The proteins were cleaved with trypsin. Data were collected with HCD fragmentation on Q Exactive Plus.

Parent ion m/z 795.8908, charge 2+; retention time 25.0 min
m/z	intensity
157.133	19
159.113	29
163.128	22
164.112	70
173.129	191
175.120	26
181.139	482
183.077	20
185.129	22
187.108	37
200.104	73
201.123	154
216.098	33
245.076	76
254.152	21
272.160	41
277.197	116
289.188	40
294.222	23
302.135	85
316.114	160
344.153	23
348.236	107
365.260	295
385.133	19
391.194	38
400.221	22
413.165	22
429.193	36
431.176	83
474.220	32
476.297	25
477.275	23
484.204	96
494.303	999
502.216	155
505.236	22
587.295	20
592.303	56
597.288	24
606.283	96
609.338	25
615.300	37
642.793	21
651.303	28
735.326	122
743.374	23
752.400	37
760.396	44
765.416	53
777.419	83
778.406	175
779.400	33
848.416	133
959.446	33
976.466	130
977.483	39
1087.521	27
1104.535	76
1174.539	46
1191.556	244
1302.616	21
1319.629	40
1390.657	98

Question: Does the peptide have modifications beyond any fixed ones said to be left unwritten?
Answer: Yes, it carries deamidation on Q13.

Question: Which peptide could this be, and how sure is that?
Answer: {"TVAQSQQLETNSQ[+0.9840]R": "90%"}

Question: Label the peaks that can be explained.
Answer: 173.13 -> a2, 175.12 -> y1, 201.12 -> b2, 254.15 -> b3-H2O, 272.16 -> b3, 391.19 -> y3, 400.22 -> b4, 505.24 -> y4, 597.29 -> b6-H2O, 606.28 -> y5, 615.30 -> b6, 651.30 -> y11-H2O++, 735.33 -> y6, 743.37 -> b7, 848.42 -> y7, 959.45 -> y8-NH3, 976.47 -> y8, 1087.52 -> y9-NH3, 1104.54 -> y9, 1174.54 -> y10-NH3, 1191.56 -> y10, 1302.62 -> y11-NH3, 1319.63 -> y11, 1390.66 -> y12